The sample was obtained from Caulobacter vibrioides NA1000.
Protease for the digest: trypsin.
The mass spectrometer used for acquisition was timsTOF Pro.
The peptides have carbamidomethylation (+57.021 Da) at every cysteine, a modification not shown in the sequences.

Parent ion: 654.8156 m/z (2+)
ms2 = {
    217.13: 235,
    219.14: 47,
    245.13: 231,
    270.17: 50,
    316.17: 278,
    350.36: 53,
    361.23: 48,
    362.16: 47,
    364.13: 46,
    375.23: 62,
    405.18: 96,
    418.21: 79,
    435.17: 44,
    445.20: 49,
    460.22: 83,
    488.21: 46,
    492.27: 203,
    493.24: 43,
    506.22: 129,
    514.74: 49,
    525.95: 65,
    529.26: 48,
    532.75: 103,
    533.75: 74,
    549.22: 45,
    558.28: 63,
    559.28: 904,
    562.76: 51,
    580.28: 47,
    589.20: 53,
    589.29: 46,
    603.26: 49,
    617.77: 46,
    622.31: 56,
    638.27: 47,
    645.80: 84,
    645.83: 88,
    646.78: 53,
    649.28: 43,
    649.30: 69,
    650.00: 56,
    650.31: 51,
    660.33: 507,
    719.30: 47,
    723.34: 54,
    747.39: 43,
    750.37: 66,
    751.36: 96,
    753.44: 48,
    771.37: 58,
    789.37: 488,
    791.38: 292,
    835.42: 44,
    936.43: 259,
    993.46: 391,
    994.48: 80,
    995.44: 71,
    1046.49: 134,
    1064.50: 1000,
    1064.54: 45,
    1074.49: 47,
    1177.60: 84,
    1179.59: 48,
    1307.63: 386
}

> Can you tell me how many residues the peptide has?
The peptide is 12 residues long.

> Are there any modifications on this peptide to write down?
No modifications to list.

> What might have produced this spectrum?
MLAGFETPTEGR
Confidence in the match: 99%

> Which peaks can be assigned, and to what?
217.13 a2; 245.13 b2; 316.17 b3; 405.18 int. AGFE; 445.20 y4-17; 532.75 y10^2+; 559.28 y5; 580.28 y11-18^2+; 589.29 y11^2+; 645.80 prec-18^2+; 649.30 b6; 660.33 y6; 771.37 y7-18; 789.37 y7; 936.43 y8; 993.46 y9; 1046.49 y10-18; 1064.50 y10

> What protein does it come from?
Spermidine/putrescine import ATP-binding protein PotA (potA, A0A0H3CCT0), residues 59 to 70.